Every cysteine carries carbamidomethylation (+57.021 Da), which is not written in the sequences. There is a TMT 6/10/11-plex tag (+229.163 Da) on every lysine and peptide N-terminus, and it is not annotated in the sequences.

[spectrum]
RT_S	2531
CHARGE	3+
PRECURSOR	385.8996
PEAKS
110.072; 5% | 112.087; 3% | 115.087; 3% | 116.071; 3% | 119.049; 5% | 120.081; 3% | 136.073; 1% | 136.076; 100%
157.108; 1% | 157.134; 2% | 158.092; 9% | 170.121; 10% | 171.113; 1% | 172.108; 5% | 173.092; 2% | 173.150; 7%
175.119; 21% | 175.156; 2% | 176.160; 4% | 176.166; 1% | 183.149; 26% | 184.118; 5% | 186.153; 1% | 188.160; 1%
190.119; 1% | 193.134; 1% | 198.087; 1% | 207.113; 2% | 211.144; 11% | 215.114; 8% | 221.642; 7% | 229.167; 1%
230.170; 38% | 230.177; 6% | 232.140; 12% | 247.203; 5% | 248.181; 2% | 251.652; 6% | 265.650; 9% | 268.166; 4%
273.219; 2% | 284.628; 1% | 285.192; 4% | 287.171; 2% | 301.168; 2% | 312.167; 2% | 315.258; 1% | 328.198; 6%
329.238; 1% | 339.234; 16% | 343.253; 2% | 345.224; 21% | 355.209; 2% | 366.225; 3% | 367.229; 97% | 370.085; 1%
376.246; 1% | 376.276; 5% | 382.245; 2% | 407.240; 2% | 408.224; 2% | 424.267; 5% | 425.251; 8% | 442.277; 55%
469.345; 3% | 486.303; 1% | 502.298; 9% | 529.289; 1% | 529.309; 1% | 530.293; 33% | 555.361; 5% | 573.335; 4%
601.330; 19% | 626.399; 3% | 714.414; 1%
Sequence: HYALPLGR - 0.99
Calculated mass: 1154.6763 Da
Precursor mass error: +0.6 ppm
Cleavages seen: 7 of 7
Source protein: Small ribosomal subunit protein eS8 (RPS8, P62241)
Position in protein: 116-123
Protein's organism: Homo sapiens
Cleavage: one end was not made by the enzyme
Identified fragments:
* 110.072 = imm H
* 112.087 = imm R-NH3
* 136.076 = imm Y
* 157.108 = y1-H2O
* 158.092 = y1-NH3
* 171.113 = internal LG
* 175.119 = y1
* 183.149 = internal LP-CO
* 184.118 = b1²⁺
* 211.144 = internal LP
* 215.114 = y2-NH3
* 221.642 = y4²⁺
* 230.170 = tag ion
* 232.140 = y2
* 265.650 = b2²⁺
* 268.166 = internal PLG
* 301.168 = b3²⁺
* 328.198 = y3-NH3
* 339.234 = a1
* 345.224 = y3
* 367.229 = b1
* 424.267 = y4-H2O
* 425.251 = y4-NH3
* 442.277 = y4
* 502.298 = a2
* 530.293 = b2
* 555.361 = y5
* 573.335 = a3
* 601.330 = b3
* 626.399 = y6
* 714.414 = b4

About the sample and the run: Sample: Homo sapiens. Recorded for this sample: run type: fraction series; material: cells; fraction: 5. Digestion enzyme: trypsin. MS instrument: Q Exactive HF | fragmentation: HCD.